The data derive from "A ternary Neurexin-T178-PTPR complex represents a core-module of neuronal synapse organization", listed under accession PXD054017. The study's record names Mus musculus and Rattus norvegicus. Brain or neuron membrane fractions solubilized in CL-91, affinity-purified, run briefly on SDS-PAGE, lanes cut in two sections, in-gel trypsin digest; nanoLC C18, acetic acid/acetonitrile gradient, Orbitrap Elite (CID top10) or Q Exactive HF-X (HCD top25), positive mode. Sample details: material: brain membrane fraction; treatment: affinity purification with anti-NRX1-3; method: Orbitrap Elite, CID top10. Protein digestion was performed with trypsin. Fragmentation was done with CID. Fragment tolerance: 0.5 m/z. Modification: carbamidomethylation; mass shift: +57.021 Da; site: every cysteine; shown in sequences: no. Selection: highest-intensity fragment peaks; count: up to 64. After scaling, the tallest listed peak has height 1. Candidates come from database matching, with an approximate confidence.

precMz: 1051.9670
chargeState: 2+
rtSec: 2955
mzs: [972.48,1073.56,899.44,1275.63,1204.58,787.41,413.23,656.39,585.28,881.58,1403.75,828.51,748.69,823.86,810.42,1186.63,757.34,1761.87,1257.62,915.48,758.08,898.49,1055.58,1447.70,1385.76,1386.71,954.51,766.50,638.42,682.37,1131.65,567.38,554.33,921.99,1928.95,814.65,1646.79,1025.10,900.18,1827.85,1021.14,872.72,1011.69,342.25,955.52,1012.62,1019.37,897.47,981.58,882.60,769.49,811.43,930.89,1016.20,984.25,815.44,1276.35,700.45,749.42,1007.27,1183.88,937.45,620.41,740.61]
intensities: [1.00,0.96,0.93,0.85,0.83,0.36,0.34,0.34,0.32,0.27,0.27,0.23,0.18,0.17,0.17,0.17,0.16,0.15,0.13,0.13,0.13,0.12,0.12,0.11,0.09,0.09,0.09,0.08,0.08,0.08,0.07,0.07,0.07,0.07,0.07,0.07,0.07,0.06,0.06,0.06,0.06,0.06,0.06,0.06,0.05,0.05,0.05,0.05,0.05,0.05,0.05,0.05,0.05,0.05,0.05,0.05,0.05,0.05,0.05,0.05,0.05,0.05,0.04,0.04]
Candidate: (fo)-LTVDDQQAMTGQMAGDHTR - 80% or LT(fo)VDDQQAMTGQMAGDHTR - 5%
Positional isomers that this scan does not fully resolve.
Neutral mass: 2101.919 Da
Ions assigned (best match):
- b3, 342.25
- y3, 413.23
- b5-18, 554.33
- y5-18, 567.38
- y5, 585.28
- y6, 656.39
- b6-18, 682.37
- b6, 700.45
- y14-18^2, 757.34
- y14^2, 766.50
- y7-18, 769.49
- y7, 787.41
- b7-18, 810.42
- y15^2, 823.86
- b7, 828.51
- y16^2 or b8-18, 881.58
- y8-18, 897.47
- y8-17, 898.49
- b8, 899.44
- y8, 915.48
- y17-18^2, 921.99
- y17^2, 930.89
- y9-18, 954.51
- y9, 972.48
- y18^2, 981.58
- y10-18, 1055.58
- y10, 1073.56
- b10, 1131.65
- y11-18, 1186.63
- y11, 1204.58
- y12-18, 1257.62
- y12, 1275.63
- y13-18, 1385.76
- y13-18 M+1, 1386.71
- y13, 1403.75
- b13, 1447.70
- y15, 1646.79
- y16, 1761.87
- b17, 1827.85
- b18, 1928.95